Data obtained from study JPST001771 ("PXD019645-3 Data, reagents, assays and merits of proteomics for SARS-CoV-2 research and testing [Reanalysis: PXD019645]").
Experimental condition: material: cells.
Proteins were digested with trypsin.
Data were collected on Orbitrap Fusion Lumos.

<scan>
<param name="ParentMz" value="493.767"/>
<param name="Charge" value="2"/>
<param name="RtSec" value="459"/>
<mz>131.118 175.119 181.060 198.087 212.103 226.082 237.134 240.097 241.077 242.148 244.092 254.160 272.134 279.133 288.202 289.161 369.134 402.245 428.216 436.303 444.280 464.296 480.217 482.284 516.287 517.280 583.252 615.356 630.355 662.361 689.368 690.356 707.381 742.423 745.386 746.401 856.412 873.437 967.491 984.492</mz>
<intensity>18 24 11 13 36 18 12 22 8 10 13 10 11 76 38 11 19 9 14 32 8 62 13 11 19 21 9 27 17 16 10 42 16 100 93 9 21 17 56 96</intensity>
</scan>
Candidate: LQDLNDLR - 99%
Chemical formula: C41H71N13O15
Monoisotopic mass: 985.5193 Da
Bonds covered: 6 of 7
Precursor neutral mass: 985.519 Da
Marked peaks:
y1: 175.12
b2: 242.15
y2: 288.20
y7-18^2: 428.22
y4: 517.28
y5: 630.36
y6: 745.39
y7-17: 856.41
y7: 873.44